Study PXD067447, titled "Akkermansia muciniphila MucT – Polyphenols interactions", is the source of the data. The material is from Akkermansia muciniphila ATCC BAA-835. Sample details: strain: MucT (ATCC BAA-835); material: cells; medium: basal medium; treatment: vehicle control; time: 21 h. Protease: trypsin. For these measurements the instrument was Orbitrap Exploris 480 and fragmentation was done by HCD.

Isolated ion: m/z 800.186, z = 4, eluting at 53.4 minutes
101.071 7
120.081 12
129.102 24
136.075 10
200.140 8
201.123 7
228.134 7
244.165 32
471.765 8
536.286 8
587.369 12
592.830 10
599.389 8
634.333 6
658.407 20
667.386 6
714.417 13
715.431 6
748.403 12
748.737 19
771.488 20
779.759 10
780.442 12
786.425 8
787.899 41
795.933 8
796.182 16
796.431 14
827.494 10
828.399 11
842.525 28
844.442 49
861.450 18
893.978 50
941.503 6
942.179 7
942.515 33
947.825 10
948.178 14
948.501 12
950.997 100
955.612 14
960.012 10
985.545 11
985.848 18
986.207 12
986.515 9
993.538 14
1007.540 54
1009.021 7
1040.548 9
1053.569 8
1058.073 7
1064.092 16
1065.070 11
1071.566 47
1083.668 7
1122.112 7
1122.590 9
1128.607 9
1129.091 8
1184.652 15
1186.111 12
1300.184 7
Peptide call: LTFRLDDSAQRGVDLVNLLEDIDKNLPK
P(correct): 0.90
Next best: none found
Formula: C140H233N39O46
Calculated mass: 3196.7092 Da
Intensity explained: 65%
Bond coverage: 13 of 27
Protein match: Ribosome-binding factor A (rbfA, B2UQQ2)
Residues: 87-114
Taxon: Akkermansia muciniphila
Precursor neutral mass: 3196.715 Da
Order not fixed by the main ion series: L1-D7, S8-D14, K24-N25, P27-K28
Peak labels:
immonium Q 101.071
immonium F 120.081
y_1-H2O 129.102
int(NL-CO) 200.140
int(NL) 228.134
y_2 244.165
y_8++ 471.765
y_9++ 536.286
y_10++ 592.830
y_5 599.389
b_17+++ 634.333
y_6 714.417
y_21+++ 779.759
b_14++ 787.899
precursor-NH3++++ 795.933
precursor-NH3++++ 13C 796.182
precursor-NH3++++ 13C2 796.431
y_7 827.494
b_15++ 844.442
b_7 861.450
b_16++ 893.978
y_8 942.515
b_25+++ 947.825
b_17++ 950.997
b_18++ 1007.540
y_9-H2O 1053.569
b_19++ 1064.092
y_9 1071.566
b_20++ 1128.607
y_10 1184.652
b_21++ 1186.111
b_23++ 1300.184